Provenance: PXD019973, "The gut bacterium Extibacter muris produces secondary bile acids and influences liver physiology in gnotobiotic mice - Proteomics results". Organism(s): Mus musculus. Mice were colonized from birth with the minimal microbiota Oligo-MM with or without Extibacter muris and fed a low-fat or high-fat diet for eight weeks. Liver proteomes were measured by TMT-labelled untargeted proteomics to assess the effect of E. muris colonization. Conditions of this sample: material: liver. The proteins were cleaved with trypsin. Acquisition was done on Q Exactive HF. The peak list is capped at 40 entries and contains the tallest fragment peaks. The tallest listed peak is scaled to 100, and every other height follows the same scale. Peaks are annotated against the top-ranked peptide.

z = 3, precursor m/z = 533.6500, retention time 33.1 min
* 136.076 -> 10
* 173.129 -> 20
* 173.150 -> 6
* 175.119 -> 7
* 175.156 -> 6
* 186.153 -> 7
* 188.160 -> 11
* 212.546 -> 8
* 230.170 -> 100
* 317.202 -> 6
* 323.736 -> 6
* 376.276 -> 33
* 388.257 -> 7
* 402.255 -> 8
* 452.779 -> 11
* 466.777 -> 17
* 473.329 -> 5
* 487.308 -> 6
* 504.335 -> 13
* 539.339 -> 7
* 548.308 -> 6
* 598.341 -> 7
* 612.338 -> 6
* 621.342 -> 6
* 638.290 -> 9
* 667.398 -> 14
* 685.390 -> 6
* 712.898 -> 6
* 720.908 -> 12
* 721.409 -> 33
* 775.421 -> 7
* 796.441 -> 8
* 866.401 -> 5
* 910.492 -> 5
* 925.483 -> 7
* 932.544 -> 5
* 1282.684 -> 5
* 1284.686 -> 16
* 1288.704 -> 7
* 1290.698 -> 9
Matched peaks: y1 = 376.28; y2 = 504.34; y3 = 667.40; y4 = 796.44; y5 = 925.48; b1 = 317.20; b3^2+ = 402.26; b4 = 932.54; b4^2+ = 466.78; b5^2+ = 548.31; b6^2+ = 612.34; y2-NH3 = 487.31; Imm-Y = 136.08; intact tag = 230.17
Candidates, best first: {"(tmt)-SK(tmt)EEYQK(tmt)": "99%"}
Elemental formula: C63[13C]12H122N13[15N]3O21 | Calculated mass: 1597.9284 Da | Precursor mass error: -0.1 ppm | Cleavages seen: 6 of 6 | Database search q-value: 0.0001 | From protein: Mitochondrial peptide methionine sulfoxide reductase (Msra, Q9D6Y7) | Taxon: Mus musculus | Residues whose order the peaks leave open: none